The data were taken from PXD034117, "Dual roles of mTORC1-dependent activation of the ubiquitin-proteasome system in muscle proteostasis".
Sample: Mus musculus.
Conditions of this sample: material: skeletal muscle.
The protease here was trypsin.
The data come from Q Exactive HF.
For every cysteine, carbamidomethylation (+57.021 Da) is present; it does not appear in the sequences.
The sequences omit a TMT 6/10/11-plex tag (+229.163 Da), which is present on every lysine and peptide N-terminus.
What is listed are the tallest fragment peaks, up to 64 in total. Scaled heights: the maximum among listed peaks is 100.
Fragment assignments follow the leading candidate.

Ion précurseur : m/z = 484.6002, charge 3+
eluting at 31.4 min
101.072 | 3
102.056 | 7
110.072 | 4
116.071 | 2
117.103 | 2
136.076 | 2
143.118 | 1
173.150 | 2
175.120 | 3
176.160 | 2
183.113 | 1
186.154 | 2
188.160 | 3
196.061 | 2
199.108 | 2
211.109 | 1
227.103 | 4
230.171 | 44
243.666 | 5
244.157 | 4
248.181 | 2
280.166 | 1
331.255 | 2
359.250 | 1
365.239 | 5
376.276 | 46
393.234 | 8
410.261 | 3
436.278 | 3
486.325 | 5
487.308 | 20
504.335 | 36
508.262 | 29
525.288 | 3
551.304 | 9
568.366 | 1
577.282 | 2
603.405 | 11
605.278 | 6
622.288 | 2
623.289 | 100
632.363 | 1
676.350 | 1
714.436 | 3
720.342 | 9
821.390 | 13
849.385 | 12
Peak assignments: 101.072 [imm Q]; 102.056 [imm E]; 136.076 [imm Y]; 199.108 [internal PE-CO]; 227.103 [internal PE]; 230.171 [cleaved tag]; 244.157 [y2-NH3++]; 359.250 [y1-NH3+]; 365.239 [a1+]; 376.276 [y1+]; 393.234 [b1+]; 486.325 [y2-H2O+]; 487.308 [y2-NH3+]; 504.335 [y2+]; 508.262 [b2+]; 603.405 [y3+]; 605.278 [b3-H2O+]; 623.289 [b3+]; 714.436 [y4-H2O+]; 720.342 [b4+]; 821.390 [a5+]; 849.385 [b5+]
Suggested sequence: YDDPEVQK [almost certain, 99%]
Mods: only the fixed ones
Monoisotopic mass: 1450.7710 Da
Precursor mass error: +5.4 ppm
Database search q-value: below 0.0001
Order not shown by the fragments: none